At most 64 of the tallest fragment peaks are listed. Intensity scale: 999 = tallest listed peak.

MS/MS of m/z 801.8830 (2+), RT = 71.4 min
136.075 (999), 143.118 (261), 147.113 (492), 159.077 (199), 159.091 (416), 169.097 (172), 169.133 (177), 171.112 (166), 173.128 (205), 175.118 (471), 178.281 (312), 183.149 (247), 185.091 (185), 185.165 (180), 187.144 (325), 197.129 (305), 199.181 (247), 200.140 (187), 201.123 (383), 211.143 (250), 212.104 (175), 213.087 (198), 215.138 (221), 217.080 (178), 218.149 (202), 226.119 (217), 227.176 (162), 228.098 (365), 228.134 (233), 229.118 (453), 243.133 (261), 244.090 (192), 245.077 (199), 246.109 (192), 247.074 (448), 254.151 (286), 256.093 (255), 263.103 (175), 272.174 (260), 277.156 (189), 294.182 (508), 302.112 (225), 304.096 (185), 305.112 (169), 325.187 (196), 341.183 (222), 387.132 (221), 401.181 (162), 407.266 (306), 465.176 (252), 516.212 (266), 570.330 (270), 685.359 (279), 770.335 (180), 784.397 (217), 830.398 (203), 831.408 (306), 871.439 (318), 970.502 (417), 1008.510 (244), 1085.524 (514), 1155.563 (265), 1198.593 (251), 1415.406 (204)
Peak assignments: 147.113 y1 +K | 294.182 y2 +F | 407.266 y3 +L | 570.330 y4 +Y | 685.359 y5 +D | 871.439 y6 +W | 970.502 y7 +V | 1085.524 y8 +D | 247.074 b2 +MD | 304.096 b3 +G | 277.156 y2-NH3 | 387.132 b4-H2O | 401.181 int DVW | 465.176 int WDY | 516.212 int DVWD | 136.075 imm(Y) | 159.091 imm(W)
Top hit: MDGTLDVWDYLFK 0.99
Modifications: none
Chemical formula: C75H107N15O22S
Calculated mass: 1601.7436 Da
Intensity explained: 36%
Backbone bonds with an ion: 10 of 12
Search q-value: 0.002
Residues whose order the peaks leave open: M1-D2, T4-L5

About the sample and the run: Digestion was done with trypsin. The mass spectrometer was Orbitrap Fusion Lumos.